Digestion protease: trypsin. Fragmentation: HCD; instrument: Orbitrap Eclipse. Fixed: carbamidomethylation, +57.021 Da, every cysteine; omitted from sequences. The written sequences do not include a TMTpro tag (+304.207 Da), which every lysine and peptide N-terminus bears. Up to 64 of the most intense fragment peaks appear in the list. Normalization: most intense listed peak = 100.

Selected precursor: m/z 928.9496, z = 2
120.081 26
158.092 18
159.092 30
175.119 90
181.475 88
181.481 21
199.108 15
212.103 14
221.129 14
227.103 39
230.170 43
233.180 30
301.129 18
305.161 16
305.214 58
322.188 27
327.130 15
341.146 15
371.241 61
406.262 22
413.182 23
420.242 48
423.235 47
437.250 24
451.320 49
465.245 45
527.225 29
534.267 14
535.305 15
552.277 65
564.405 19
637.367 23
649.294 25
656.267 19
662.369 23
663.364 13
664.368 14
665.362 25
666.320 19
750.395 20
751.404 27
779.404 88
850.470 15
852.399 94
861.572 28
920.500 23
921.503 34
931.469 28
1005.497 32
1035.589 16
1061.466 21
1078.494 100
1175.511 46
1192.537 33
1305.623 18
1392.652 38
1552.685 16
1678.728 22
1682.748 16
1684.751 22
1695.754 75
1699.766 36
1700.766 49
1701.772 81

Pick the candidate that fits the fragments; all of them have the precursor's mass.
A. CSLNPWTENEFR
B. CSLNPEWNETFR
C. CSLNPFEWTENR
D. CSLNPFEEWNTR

Chosen: B (CSLNPEWNETFR). Counting the matched b and y ions gives 11 for A, 14 for B, 10 for C and 10 for D.

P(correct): 99%
Marked peaks:
120.081	Imm-F
158.092	y1-NH3
159.092	Imm-W
175.119	y1
199.108	PE-CO internal
212.103	NP internal
227.103	PE internal
301.129	WN internal
305.161	y2-NH3
305.214	tag ion
322.188	y2
341.146	NPE internal
413.182	PEW internal
423.235	y3
437.250	a1
465.245	b1
527.225	NPEW internal
534.267	b2-H2O
552.277	b2
637.367	a3
649.294	y5-NH3
656.267	PEWNE internal
665.362	b3
666.320	y5
751.404	a4
779.404	b4
852.399	y6
1005.497	b6
1061.466	y8-NH3
1078.494	y8
1175.511	y9-NH3
1192.537	y9
1305.623	b8
1392.652	y11